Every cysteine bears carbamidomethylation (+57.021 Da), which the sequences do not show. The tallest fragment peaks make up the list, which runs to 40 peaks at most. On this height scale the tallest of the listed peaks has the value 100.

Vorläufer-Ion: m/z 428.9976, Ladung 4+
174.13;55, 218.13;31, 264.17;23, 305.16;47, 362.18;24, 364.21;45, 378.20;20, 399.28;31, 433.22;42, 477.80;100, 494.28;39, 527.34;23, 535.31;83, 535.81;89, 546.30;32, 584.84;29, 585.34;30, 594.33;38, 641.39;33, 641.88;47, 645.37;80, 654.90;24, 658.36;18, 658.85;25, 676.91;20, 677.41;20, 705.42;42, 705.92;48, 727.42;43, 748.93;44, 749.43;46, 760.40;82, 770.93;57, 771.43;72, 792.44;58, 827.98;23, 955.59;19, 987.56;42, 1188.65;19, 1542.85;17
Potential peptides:
#1 RKPQAEKVDVIAGSSK [confident]
PTMs: none
Formula: C73H129N23O24
Mass error: +1.9 ppm
Share of listed intensity explained: 94%
Source protein: Bromodomain-containing protein 4 (BRD4, O60885)
Position in protein: 679-694
Measured neutral mass: 1711.961 Da
Order taken from the database: K2-P3, A5-E6, K7-V8
Fragment annotation: 174.13: c1 | 218.13: z2 | 264.17: c4^2 | 305.16: z3 | 362.18: z4 | 364.21: c6^2 | 378.20: y4 | 399.28: c3 | 433.22: z5 | 477.80: c8^2 | 494.28: z10^2 | 527.34: c4 | 535.31: c9^2 | 535.81: c9^2+i | 546.30: z6 | 584.84: c10^2 | 585.34: c10^2+i | 594.33: z12^2 | 641.39: c11^2 | 641.88: c11^2+i | 645.37: z7 | 658.36: z13^2 | 676.91: c12^2 | 677.41: c12^2+i | 705.42: c13^2 | 705.92: c13^2+i | 727.42: c6 | 748.93: c14^2 | 749.43: c14^2+i | 760.40: z8 | 770.93: z15^2 | 771.43: z15^2+i | 792.44: c15^2 | 987.56: z10 | 1188.65: z12+H

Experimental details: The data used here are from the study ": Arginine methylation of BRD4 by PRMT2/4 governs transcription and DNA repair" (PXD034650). Taxon: Homo sapiens. Conditions of this sample: strain: HEK293T; material: Myc-BRD4 immunoprecipitate gel band; genotype: overexpression of Myc-BRD4. The peptides come from proteins digested with trypsin. Recorded with ETD fragmentation (instrument: Orbitrap Fusion Lumos).